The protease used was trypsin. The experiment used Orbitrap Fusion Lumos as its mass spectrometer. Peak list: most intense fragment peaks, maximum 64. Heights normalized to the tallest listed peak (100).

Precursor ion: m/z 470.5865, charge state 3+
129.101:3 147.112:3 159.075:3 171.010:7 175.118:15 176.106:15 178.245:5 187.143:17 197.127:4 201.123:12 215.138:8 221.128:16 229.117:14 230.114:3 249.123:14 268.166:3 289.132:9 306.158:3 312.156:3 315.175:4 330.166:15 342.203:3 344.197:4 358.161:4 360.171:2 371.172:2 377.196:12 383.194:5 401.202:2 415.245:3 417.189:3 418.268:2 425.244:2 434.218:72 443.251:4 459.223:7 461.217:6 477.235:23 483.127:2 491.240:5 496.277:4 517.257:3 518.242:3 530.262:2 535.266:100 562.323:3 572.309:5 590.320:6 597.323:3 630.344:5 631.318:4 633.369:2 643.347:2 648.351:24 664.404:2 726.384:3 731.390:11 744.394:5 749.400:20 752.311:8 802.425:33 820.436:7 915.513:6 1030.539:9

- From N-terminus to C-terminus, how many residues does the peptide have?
  Residues: 13.

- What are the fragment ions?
  535.266 y(5)
434.218 y(4)
802.425 y(8)-H2O
648.351 y(6)
477.235 b(4)
749.400 y(7)
187.143 internal TL-CO
221.128 a(2)
175.118 y(1)
330.166 internal TLD
249.123 b(2)
229.117 internal LD
377.196 y(3)
201.123 internal LD-CO
731.390 y(7)-H2O
1030.539 y(10)-H2O
289.132 y(2)-NH3
215.138 internal TL
459.223 b(4)-H2O
820.436 y(8)
590.320 b(5)
915.513 y(9)-H2O
630.344 y(6)-H2O
572.309 b(5)-H2O
744.394 b(7)-H2O
344.197 b(3)-H2O
631.318 y(6)-NH3
197.127 internal TL-H2O
443.251 internal TLDI
342.203 internal LDI
230.114 internal TGA
562.323 a(5)
417.189 y(4)-NH3
159.075 internal TG
518.242 y(5)-NH3
306.158 y(2)
312.156 internal TLD-H2O
517.257 y(5)-H2O
643.347 b(6)-H2O
401.202 internal DIAT
360.171 y(3)-NH3

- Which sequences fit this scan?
  FTLDIATLTGAMR
Conf.: 99%
Lower-ranked matches: none in contention

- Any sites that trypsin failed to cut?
  None were missed.